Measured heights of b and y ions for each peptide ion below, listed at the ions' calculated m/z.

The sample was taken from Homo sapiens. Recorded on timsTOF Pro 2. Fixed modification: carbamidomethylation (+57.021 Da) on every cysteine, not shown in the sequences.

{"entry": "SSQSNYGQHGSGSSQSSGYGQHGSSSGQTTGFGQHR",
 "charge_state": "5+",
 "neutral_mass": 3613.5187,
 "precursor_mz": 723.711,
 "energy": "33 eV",
 "MZ": [303.130,312.178,401.701,440.236,497.258,504.205,567.234,595.745,639.261,667.268,675.313,701.348,724.290,772.353,802.395,852.348,903.443,946.425,974.936,989.407,1018.452,1046.429,1061.968,1133.461,1175.555,1190.482,1277.514],
 "ab": [11,26,60,77,80,43,69,100,52,73,25,66,85,34,61,88,50,69,36,52,46,51,99,9,19,49,25],
 "ann": ["b3","y2","y7^2","y3","y4","b5","b11^2","b12^2","b13^2","b6","y13^2","y6","b7","y15^2","y7","b8","y8","y18^2","y19^2","b9","y20^2","b10","y21^2","b11","y11","b12","b13"]}

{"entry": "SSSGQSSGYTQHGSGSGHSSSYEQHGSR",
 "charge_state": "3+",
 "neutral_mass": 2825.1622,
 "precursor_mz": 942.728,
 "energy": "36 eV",
 "MZ": [456.231,534.215,621.247,637.779,666.290,713.333,845.346,888.862,942.902,963.428,1074.958,1185.976],
 "ab": [19,58,63,59,60,41,38,47,100,31,50,56],
 "ann": ["y4","b6","b7","y11^2","y12^2","y6","b18^2","b19^2","y18^2","y8","y20^2","b24^2"]}

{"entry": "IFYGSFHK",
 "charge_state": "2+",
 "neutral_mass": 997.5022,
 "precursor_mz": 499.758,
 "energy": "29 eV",
 "MZ": [261.160,284.172,424.223,431.240,518.272,568.277,575.294,738.357,852.404,885.425],
 "ab": [10,6,10,7,9,7,18,100,4,37],
 "ann": ["b2","y2","b3","y3","y4","b5","y5","y6","b7","y7"]}

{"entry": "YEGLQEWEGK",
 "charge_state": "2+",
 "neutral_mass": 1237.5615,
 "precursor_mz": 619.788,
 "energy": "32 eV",
 "MZ": [204.134,293.113,333.177,350.135,463.219,519.256,591.277,648.299,720.320,776.357,889.441,906.399,946.463,1035.442,1075.505],
 "ab": [33,41,41,39,35,36,24,36,6,100,20,37,55,13,39],
 "ann": ["y2","b2","y3","b3","b4","y4","b5","y5","b6","y6","y7","b7","y8","b8","y9"]}

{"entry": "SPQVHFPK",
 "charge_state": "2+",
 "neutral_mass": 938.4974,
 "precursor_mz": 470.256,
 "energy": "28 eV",
 "MZ": [313.151,528.293,627.361,696.346,755.420],
 "ab": [100,48,23,35,54],
 "ann": ["b3","y4","y5","b6","y6"]}

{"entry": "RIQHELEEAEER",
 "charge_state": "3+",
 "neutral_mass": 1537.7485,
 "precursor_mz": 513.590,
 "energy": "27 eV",
 "MZ": [270.192,332.680,389.222,433.204,453.743,504.241,518.265,535.310,553.783,571.260,618.304,633.284,664.353,762.326,777.437,875.411,906.479,1004.453,1035.522],
 "ab": [70,85,67,62,67,69,85,74,54,91,63,91,49,100,25,23,40,94,33],
 "ann": ["b2","b5^2","b6^2","y3","b7^2","y4","b8^2","b4","b9^2","y9^2","b10^2","y5","b5","y6","b6","y7","b7","y8","b8"]}

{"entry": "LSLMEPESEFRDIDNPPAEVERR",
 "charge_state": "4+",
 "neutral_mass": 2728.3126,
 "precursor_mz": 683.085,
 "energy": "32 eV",
 "MZ": [428.735,445.248,477.262,534.283,574.291,648.339,660.319,688.374,705.852,759.411,783.903,856.464,857.437,965.474,1016.461,1067.559,1078.522,1135.536,1163.529],
 "ab": [80,33,21,100,35,24,35,18,41,29,8,50,31,28,14,30,31,61,29],
 "ann": ["y7^2","b4","y8^2","y9^2","b5","y11^2","b11^2","y5","y12^2","y6","y13^2","y7","y14^2","y16^2","b9","y9","y18^2","b20^2","b10"]}

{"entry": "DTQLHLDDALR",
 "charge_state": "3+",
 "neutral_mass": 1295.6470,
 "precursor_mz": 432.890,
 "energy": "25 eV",
 "MZ": [288.203,359.240,420.222,474.267,476.764,540.793,589.294,591.317,702.378,839.437,952.521],
 "ab": [13,11,60,35,13,20,87,16,100,32,18],
 "ann": ["y2","y3","y7^2","y4","y8^2","y9^2","y5","y10^2","y6","y7","y8"]}